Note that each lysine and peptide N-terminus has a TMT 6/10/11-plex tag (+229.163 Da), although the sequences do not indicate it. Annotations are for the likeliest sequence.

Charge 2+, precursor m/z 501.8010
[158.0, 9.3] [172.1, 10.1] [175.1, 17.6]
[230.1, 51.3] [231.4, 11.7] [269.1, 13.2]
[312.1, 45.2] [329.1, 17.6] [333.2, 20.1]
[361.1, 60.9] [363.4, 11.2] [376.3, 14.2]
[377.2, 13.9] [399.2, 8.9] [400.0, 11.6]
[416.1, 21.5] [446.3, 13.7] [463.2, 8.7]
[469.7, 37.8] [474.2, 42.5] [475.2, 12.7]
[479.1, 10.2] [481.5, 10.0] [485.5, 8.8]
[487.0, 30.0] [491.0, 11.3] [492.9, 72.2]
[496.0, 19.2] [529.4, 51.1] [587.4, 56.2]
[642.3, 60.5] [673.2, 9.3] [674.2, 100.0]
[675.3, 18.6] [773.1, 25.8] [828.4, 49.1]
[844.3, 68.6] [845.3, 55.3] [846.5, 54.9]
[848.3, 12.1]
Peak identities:
y1 +R	175.1
y3 +PG	329.1
y4 +S	416.1
y5 +L	529.4
y6 +L	642.3
b1 +M	361.1
b2 +L	474.2
b3 +L	587.4
b4 +S	674.2
b6 +PG	828.4
y1-NH3	158.0
a1	333.2
a2	446.3
parent-H2O^2	492.9
b2 isotope	475.2
b4 isotope	675.3
Potential peptides:
1. MLLSPGR [fair]
2. MIISPGR [speculative]
The sequence fits with Ile and with Leu.
Precursor neutral mass: 1001.587 Da

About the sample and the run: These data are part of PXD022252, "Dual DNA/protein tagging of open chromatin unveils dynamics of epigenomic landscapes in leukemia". Material from Homo sapiens was analysed. Biotin-labelled nuclear lysates enriched on streptavidin beads, on-bead LysC/trypsin digestion, TMT labelling, pooling, basic reversed-phase fractionation into 24 fractions; nanoLC on Accucore C18, Orbitrap Fusion with SPS-MS3 TMT quantification. Sample details: material: nuclear lysate; extract: streptavidin enrichment of biotin-tagged chromatin proteins. The digest was prepared with trypsin. The instrument in this experiment was LTQ Orbitrap; ions were fragmented by CID. Fragment masses are of low resolution, good to about 0.5 m/z.